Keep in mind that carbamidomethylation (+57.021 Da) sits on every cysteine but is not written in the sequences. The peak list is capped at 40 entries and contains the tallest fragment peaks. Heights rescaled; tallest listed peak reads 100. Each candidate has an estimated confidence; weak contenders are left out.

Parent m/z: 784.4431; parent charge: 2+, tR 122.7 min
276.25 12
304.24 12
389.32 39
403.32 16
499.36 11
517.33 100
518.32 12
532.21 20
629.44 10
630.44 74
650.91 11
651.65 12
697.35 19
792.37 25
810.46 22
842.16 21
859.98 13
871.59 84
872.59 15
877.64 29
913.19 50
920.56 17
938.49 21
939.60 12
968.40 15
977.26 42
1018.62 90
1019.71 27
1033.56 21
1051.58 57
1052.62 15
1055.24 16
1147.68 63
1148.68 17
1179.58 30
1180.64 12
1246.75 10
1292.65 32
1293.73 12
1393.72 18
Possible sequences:
- GYTVEFIQIKITR - near certain
Molecular formula: C73H118N18O20 | Precursor error: -3.4 ppm | Explained intensity: 80% | Bonds covered: 10 of 12 | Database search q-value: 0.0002 | Protein match: Uncharacterized protein (B9G79_05660, A0A1Z3N6I4) | Residues: 135-147 | Organism: Bdellovibrio bacteriovorus | Neutral mass: 1566.872 Da | Order not fixed by the main ion series: G1-T3
Matched peaks: 276.25 = y2, 304.24 = b3-H2O, 389.32 = y3, 403.32 = b4-H2O, 499.36 = y4-H2O, 517.33 = y4, 518.32 = y4 M+1, 532.21 = b5-H2O, 630.44 = y5, 697.35 = b6, 792.37 = b7-H2O, 810.46 = b7, 871.59 = y7, 872.59 = y7 M+1, 920.56 = b8-H2O, 938.49 = b8, 939.60 = b8 M+1, 1018.62 = y8, 1019.71 = y8 M+1, 1033.56 = b9-H2O, 1051.58 = b9, 1052.62 = b9 M+1, 1147.68 = y9, 1148.68 = y9 M+1, 1179.58 = b10, 1180.64 = b10 M+1, 1246.75 = y10, 1292.65 = b11, 1293.73 = b11 M+1, 1393.72 = b12

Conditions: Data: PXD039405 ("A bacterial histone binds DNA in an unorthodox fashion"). Experimental condition: organism: Bdellovibrio bacteriovorus; material: cells; extract: sucrose gradient top fraction (soluble cytosolic proteins); method: LTQ Orbitrap Velos, CID, 120 min stepped gradient. The protease here was trypsin. Fragmentation by CID. Low-resolution MS/MS; allow 0.5 m/z on fragment masses.